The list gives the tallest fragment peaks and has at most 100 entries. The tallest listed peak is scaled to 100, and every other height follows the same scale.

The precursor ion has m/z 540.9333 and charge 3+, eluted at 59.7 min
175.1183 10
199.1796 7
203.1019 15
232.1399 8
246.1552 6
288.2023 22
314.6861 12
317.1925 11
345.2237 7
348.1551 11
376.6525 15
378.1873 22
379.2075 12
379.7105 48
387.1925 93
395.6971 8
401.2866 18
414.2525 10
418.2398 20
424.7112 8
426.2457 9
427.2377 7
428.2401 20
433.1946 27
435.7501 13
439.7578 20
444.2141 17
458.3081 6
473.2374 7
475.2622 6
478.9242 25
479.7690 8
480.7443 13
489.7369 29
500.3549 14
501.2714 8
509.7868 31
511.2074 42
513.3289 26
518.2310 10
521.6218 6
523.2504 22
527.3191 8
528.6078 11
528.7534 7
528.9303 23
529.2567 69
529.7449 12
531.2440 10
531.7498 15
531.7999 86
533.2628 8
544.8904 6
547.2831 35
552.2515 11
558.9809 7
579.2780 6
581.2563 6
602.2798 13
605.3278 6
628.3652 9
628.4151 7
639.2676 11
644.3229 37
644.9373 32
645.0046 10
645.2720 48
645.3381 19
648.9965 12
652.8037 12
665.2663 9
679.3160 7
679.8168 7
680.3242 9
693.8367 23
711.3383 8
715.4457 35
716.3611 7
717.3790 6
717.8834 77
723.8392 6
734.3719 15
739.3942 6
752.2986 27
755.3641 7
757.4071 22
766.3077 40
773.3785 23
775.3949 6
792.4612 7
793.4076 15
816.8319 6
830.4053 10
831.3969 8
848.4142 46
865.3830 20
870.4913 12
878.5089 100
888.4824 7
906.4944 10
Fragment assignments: y1 +R = 175.1183; y2 +A = 246.1552; y3 +A = 317.1925; y4 +T = 418.2398; y5 +E = 547.2831; y7 +PE = 773.3785; y7++ = 387.1925; y8++ +N = 444.2141; y10++ +SE = 552.2515; b5 = 605.3278; b6 +E = 734.3719; b7 +N = 848.4142; y7-H2O = 755.3641; y7-H2O++ = 378.1873; b4-NH3 = 501.2714; b6-H2O = 716.3611; b7-H2O = 830.4053
Proposed peptide: QIYLSENPEETAAR
ID confidence: 99%
Molecular formula: C69H109N19O26
Intensity explained: 19%
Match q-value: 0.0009
Protein match: DCC-interacting protein 13-alpha (Appl1, Q8K3H0)
Position in protein: 376-389
Measured neutral mass: 1619.778 Da

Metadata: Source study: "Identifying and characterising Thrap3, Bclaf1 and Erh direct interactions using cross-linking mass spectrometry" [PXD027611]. Sample from Mus musculus. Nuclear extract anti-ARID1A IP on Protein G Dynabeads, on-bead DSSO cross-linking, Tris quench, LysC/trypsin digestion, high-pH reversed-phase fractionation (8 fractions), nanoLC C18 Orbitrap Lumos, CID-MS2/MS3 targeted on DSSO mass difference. Sample details: strain: mouse embryonic stem cells; material: nuclear extract; treatment: DSSO cross-linking; extract: anti-ARID1A immunoprecipitation, high-pH reversed-phase fractionated. Protease used: trypsin. Peptides were fragmented with CID and the spectra were recorded on Orbitrap Fusion Lumos.